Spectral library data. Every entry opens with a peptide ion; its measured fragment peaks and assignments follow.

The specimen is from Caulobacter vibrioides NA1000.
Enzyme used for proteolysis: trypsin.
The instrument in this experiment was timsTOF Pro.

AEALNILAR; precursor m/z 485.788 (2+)
201.083 : 2.3
201.089 : 2.3 = b2
246.156 : 4.5 = y2
272.117 : 6.0
272.124 : 8.0 = b3
299.169 : 4.2 = internal ALN
341.216 : 9.4 = internal LNI
357.209 : 2.6
357.215 : 1.9
359.240 : 21.3 = y3
384.262 : 3.9
412.253 : 4.5 = internal ALNI
423.234 : 2.2
438.201 : 1.9
454.232 : 2.1
472.325 : 26.6 = y4
482.221 : 3.5 = b5-NH3
499.250 : 2.3 = b5
525.340 : 2.4
551.311 : 2.4
569.339 : 11.8 = y5-NH3
586.299 : 3.3
586.337 : 2.7
586.367 : 97.5 = y5
597.335 : 6.2
612.337 : 2.8 = b6
682.424 : 3.8 = y6-NH3
699.383 : 2.2
699.427 : 2.0
699.452 : 58.1 = y6
710.420 : 4.7
753.453 : 1.9
769.436 : 5.3
770.488 : 100.0 = y7
813.424 : 3.3
840.448 : 2.0
881.519 : 3.9 = y8-H2O
899.531 : 6.9 = y8
934.544 : 2.8
972.471 : 3.1
Est. probability: 99%

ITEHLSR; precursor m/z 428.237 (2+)
223.156 : 3.4 = internal HL-CO
229.104 : 5.8
231.085 : 6.2
249.098 : 12.2
251.150 : 7.4 = internal HL
256.648 : 12.2 = y4++
257.139 : 6.4
262.150 : 4.2 = y2
264.159 : 4.1
277.141 : 4.2
312.170 : 6.1 = y5-H2O++
312.676 : 6.3
341.180 : 4.6 = b6++
345.172 : 8.1
345.181 : 5.1
350.146 : 7.5 = internal TEH-H2O
362.165 : 3.3
368.156 : 21.8 = internal TEH
375.233 : 37.1 = y3
378.134 : 3.7
407.229 : 4.0
409.191 : 8.4
453.245 : 8.1 = a4
477.265 : 3.6
481.241 : 7.6 = b4
512.294 : 88.3 = y4
623.325 : 8.8 = y5-H2O
625.301 : 4.7
630.299 : 3.8
641.335 : 80.7 = y5
642.302 : 3.4
680.347 : 4.2
698.361 : 4.1
700.345 : 3.4
708.327 : 5.4
725.358 : 9.6 = y6-NH3
728.365 : 4.4
742.384 : 100.0 = y6
742.387 : 34.2
752.349 : 10.9
Est. probability: 99%